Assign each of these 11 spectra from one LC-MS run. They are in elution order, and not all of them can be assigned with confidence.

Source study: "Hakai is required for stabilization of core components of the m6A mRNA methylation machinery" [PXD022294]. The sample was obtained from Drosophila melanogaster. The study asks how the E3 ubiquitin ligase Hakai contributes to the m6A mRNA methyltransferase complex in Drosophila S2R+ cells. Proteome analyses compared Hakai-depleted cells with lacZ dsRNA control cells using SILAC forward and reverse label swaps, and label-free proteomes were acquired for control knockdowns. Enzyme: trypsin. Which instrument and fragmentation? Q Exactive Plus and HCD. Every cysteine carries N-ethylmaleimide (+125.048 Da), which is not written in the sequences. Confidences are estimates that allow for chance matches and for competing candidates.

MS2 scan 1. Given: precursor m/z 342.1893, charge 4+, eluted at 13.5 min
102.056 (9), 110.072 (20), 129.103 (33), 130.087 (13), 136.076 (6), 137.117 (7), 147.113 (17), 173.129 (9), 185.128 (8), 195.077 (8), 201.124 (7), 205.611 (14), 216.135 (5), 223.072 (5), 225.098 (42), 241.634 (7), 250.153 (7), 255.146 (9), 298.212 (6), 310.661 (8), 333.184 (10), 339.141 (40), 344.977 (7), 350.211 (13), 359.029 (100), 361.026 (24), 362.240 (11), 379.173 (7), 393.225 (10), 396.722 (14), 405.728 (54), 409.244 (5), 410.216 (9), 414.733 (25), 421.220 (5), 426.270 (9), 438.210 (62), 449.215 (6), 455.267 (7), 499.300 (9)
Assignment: SHNVVESLHSKK isolated at M+1 (99%)
Molecular formula: C58H97N19O19; Matched intensity: 58%; Residues the ladder does not order: S1-H2, S7-L8, S10-K11
Peak identities: b4 = 438.210; y7-H2O++ = 405.728; b2 = 225.098; b3 = 339.141; y1-H2O = 129.103; y7++ = 414.733; immonium H = 110.072; y1 = 147.113; y1-NH3 = 130.087; y6++ = 350.211; y3 = 362.240; y4 = 499.300; a4 = 410.216; immonium E = 102.056; SL-CO internal = 173.129; y4++ = 250.153; SL internal = 201.124; SK internal = 216.135

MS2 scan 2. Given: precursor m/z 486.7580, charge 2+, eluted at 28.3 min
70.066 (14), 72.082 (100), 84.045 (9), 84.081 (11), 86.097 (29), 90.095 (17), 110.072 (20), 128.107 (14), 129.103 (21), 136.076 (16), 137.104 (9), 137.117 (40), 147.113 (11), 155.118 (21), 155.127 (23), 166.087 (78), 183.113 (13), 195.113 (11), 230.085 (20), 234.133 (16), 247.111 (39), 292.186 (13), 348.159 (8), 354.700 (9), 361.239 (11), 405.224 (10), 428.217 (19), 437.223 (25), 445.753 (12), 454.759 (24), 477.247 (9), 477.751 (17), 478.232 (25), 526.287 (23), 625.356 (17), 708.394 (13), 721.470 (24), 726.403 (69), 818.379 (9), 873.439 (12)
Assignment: VM[Oxidation]TVSFHK[Label:13C(6)15N(2)] (99%)
Molecular formula: C37[13C]6H69N9[15N]2O12S; Precursor mass error: +2.5 ppm; Matched intensity: 56%; Residues the ladder does not order: S5-F6
Peak identities: immonium V = 72.082; y6 = 726.403; y1-H2O = 137.117; b2 = 247.111; y7++ = 437.223; precursor-CH4SO++ = 454.759; y1 = 155.127; y4 = 526.287; immonium H = 110.072; y7-H2O++ = 428.217; precursor-H2O++ = 477.751; y5 = 625.356; y2 = 292.186; b2-CH4SO = 183.113; y6-H2O = 708.394; y7 = 873.439; y7-CH4SO++ = 405.224; y6-H2O++ = 354.700; b3 = 348.159

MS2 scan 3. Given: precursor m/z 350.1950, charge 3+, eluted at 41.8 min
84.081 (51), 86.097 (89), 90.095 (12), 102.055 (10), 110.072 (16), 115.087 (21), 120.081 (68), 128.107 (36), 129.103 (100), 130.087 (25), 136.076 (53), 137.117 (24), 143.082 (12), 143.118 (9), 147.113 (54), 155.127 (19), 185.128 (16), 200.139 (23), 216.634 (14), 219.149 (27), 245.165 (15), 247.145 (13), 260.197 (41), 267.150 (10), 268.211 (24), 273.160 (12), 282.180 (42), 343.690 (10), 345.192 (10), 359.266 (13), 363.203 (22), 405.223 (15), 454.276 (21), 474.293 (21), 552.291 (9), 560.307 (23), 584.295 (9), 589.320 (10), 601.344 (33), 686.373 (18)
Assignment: AKYPDN[Deamidated]VLK (99%)
Molecular formula: C48H77N11O15; Precursor mass error: +3.0 ppm; Matched intensity: 52%; Residues the ladder does not order: A1-K2
Peak identities: y1-H2O = 129.103; immonium L/I = 86.097; y1 = 147.113; immonium Y = 136.076; immonium K-NH3 = 84.081; y2 = 260.197; y1-NH3 = 130.087; b2 = 200.139; b3 = 363.203; y4 = 474.293; y6 = 686.373; y3 = 359.266; y5 = 589.320; y6++ = 343.690; b3-H2O = 345.192

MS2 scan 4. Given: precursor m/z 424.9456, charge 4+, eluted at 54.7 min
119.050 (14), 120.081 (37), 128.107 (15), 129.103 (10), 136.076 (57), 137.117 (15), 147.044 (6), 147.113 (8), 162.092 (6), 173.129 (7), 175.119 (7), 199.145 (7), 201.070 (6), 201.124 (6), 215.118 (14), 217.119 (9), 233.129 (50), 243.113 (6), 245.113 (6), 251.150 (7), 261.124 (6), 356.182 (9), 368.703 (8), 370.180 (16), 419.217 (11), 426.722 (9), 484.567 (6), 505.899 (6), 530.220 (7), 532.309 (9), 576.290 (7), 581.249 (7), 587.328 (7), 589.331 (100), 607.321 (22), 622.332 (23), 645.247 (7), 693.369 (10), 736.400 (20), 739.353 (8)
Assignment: YSTHLHLAEDCM[Oxidation]K[Label:13C(6)15N(2)] (75%); something unlisted (25%)
Peak identities: immonium Y = 136.076; b6++ = 370.180; y1-H2O = 137.117; b7++ = 426.722; b6 = 739.353; y3 = 530.220; y4-CH4SO = 581.249; y4 = 645.247

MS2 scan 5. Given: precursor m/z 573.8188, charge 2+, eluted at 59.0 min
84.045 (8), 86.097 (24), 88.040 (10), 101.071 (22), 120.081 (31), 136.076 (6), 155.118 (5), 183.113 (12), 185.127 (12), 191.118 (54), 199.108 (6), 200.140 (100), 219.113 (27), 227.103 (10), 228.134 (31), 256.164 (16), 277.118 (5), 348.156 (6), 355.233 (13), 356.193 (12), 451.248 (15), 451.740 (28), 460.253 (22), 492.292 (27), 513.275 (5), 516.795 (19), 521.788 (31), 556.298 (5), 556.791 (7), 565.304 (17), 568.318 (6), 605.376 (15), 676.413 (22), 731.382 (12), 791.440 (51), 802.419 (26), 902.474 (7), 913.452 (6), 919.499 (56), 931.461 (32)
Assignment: NLQDALHVAR[Label:13C(6)15N(4)] (99%)
Molecular formula: C42[13C]6H81N13[15N]4O15; Precursor mass error: +4.3 ppm; Matched intensity: 64%; Residues the ladder does not order: none
Peak identities: a2 = 200.140; y8 = 919.499; y7 = 791.440; b2 = 228.134; y8-NH3++ = 451.740; y4 = 492.292; immonium L/I = 86.097; y8++ = 460.253; immonium Q = 101.071; y6 = 676.413; y9++ = 516.795; precursor-NH3++ = 565.304; y2 = 256.164; y8-H2O++ = 451.248; y5 = 605.376; y3 = 355.233; y1 = 185.127; b3 = 356.193; immonium D = 88.040; immonium Q-NH3 = 84.045; y8-NH3 = 902.474

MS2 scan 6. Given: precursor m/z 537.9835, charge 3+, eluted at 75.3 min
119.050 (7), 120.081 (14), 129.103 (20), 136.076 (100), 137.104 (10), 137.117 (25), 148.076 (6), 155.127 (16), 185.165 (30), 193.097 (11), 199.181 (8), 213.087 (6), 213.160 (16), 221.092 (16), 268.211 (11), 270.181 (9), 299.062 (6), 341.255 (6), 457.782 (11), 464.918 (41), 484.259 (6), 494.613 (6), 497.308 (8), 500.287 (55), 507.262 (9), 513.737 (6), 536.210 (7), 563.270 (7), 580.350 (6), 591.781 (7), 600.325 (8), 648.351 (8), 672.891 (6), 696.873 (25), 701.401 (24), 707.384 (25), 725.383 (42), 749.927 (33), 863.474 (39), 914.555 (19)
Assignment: IPGNAGLK[Label:13C(6)15N(2)]DQIQALR[Label:13C(6)15N(4)] (75%); something unlisted (25%)
Peak identities: y14+++ = 500.287; y14++ = 749.927; y13++ = 701.401; y4 = 497.308; y12++ = 672.891; y10++ = 580.350

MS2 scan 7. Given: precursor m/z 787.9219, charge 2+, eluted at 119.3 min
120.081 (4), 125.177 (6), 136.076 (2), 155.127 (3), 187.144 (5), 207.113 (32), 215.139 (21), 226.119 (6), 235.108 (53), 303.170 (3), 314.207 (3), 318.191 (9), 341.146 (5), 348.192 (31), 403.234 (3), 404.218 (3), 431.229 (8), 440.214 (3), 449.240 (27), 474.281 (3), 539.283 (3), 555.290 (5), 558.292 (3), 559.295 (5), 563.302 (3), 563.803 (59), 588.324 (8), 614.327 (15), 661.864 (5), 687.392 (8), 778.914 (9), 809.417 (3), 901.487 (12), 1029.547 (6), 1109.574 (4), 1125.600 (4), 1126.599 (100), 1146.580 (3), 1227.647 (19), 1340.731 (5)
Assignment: SFLTPQDVVNGVYK[Label:13C(6)15N(2)] (99%)
Molecular formula: C66[13C]6H111N15[15N]2O22; Precursor mass error: +3.9 ppm; Matched intensity: 92%; Residues the ladder does not order: S1-F2, D7-V8, G11-V12
Peak identities: y10 = 1126.599; y10++ = 563.803; b2 = 235.108; a2 = 207.113; b3 = 348.192; b4 = 449.240; LT internal = 215.139; y11 = 1227.647; y11++ = 614.327; y8 = 901.487; precursor-H2O++ = 778.914; y2 = 318.191; y5 = 588.324; b4-H2O = 431.229; y6 = 687.392; y9 = 1029.547; PQ internal = 226.119; y12 = 1340.731; LT-CO internal = 187.144; PQD internal = 341.146; y12-H2O++ = 661.864; y10-NH3++ = 555.290; immonium F = 120.081; y10-NH3 = 1109.574; y4 = 474.281; PQDV internal = 440.214; PQDVV internal = 539.283; y1 = 155.127; immonium Y = 136.076

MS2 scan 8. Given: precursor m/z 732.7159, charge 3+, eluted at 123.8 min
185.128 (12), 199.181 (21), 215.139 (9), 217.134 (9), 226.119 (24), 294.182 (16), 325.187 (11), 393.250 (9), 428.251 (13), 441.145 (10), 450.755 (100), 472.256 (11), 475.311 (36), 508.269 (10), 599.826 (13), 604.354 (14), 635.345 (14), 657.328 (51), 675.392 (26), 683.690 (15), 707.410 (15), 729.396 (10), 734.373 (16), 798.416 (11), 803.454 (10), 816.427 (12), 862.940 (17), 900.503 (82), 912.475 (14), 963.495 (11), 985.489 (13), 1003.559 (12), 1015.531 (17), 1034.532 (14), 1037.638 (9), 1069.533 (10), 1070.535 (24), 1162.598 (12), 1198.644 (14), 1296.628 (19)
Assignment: FPQVSGISFAFDPQAEPGK[Label:13C(6)15N(2)]R[Label:13C(6)15N(4)] (99%)
Molecular formula: C88[13C]12H148N20[15N]6O29; Precursor mass error: +5.8 ppm; Matched intensity: 67%; Residues the ladder does not order: P2-Q3, S5-I7, P17-K19
Peak identities: y8++ = 450.755; y8 = 900.503; y4 = 475.311; y6 = 675.392; PQ internal = 226.119; b12 = 1296.628; y16++ = 862.940; y9 = 1015.531; y13++ = 734.373; y19+++ = 683.690; b10 = 1034.532; y17++ = 912.475; y5 = 604.354; y10 = 1162.598; b8 = 816.427; y1 = 185.128; b4 = 472.256; b9 = 963.495; PQV internal = 325.187; b8-H2O = 798.416; y9++ = 508.269; b7 = 729.396; y7 = 803.454; a2 = 217.134

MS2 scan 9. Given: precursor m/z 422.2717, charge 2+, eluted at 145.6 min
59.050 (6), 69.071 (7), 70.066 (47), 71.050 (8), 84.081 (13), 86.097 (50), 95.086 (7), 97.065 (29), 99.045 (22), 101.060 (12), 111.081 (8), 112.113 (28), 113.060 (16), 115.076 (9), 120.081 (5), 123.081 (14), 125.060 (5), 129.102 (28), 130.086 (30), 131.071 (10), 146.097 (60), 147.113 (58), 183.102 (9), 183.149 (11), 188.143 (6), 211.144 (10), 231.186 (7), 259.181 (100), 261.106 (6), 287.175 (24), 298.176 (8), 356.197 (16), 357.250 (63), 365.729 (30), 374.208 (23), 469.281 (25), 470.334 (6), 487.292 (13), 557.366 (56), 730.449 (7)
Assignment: no confident match

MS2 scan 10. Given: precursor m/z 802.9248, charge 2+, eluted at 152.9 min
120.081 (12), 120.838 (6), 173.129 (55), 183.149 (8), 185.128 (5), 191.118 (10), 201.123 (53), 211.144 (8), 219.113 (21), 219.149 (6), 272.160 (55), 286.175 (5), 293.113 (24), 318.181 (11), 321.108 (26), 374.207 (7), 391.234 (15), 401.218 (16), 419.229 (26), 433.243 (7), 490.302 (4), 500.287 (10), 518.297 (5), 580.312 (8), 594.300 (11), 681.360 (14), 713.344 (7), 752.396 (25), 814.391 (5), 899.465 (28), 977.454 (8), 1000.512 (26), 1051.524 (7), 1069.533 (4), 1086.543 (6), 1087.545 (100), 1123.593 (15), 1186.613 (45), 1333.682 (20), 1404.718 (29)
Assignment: TVAFVSTFATFFTR[Label:13C(6)15N(4)] (99%)
Molecular formula: C71[13C]6H111N13[15N]4O20; Precursor mass error: +4.8 ppm; Matched intensity: 81%; Residues the ladder does not order: T1-V2
Peak identities: y9 = 1087.545; b3 = 272.160; a2 = 173.129; b2 = 201.123; y10 = 1186.613; y12 = 1404.718; y7 = 899.465; y8 = 1000.512; b4 = 419.229; y6 = 752.396; AF internal = 219.113; y11 = 1333.682; b4-H2O = 401.218; a4 = 391.234; y5 = 681.360; immonium F = 120.081; VAF internal = 318.181; b5-H2O = 500.287; AF-CO internal = 191.118; y4 = 580.312; y3 = 433.243; y1 = 185.128; b5 = 518.297; y2 = 286.175; a5 = 490.302; y9-H2O = 1069.533

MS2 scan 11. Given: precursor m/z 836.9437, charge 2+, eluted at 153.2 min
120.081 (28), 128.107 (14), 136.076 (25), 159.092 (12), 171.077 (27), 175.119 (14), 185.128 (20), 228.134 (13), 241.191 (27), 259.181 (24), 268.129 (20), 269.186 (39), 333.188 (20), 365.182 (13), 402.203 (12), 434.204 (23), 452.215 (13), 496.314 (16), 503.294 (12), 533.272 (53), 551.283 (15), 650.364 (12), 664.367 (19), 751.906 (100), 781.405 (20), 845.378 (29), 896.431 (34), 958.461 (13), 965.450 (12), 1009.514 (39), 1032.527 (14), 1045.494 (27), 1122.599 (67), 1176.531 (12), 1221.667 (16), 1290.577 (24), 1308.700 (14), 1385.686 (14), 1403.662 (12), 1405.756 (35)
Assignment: [Delta:H(2)C(2)]-SGPPSVLIDMFGISAR (90%)
Precursor mass error: +4.4 ppm; Matched intensity: 62%; Residues the ladder does not order: S1-G2, G12-I13, S14-A15
Peak identities: y14++ = 751.906; y10 = 1122.599; b6-H2O = 533.272; y9 = 1009.514; y13 = 1405.756; y8 = 896.431; immonium F = 120.081; b2 = 171.077; b5-H2O = 434.204; y3 = 333.188; b3 = 268.129; y7 = 781.405; b7 = 664.367; y11 = 1221.667; b6 = 551.283; y1 = 175.119; y12 = 1308.700; b4 = 365.182; b5 = 452.215; y5 = 503.294; y6 = 650.364